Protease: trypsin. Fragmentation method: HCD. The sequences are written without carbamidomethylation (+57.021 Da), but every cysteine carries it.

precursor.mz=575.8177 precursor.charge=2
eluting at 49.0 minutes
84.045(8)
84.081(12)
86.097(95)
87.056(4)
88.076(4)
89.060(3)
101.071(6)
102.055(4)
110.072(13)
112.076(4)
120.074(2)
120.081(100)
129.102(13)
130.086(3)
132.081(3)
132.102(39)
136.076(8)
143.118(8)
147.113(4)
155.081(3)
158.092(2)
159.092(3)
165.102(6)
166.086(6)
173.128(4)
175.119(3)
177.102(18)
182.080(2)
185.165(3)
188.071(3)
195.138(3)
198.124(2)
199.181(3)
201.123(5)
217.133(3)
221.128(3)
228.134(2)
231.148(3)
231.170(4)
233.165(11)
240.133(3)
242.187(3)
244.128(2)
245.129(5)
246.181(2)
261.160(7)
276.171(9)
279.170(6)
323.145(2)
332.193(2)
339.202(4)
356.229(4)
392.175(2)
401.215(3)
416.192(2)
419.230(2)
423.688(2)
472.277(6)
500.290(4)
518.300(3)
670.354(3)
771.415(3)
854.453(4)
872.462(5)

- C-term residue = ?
  L/I (leucine or isoleucine).

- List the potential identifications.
  KLNPFGNTFL, 98%

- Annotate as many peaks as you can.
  [(84.081, "Imm-K-NH3"), (86.097, "Imm-L/I"), (87.056, "Imm-N"), (120.081, "Imm-F"), (132.102, "y1"), (217.133, "int. PF-CO"), (228.134, "int. LN"), (242.187, "b2"), (245.129, "int. PF"), (261.160, "y2-H2O"), (279.170, "y2"), (339.202, "b3-NH3"), (356.229, "b3"), (416.192, "int. NPFG"), (771.415, "b7"), (854.453, "b8-H2O"), (872.462, "b8")]

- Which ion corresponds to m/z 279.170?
  Ion: y2. m/z: 279.170. Corresponds to the last 2 residues (FL), charge 1+.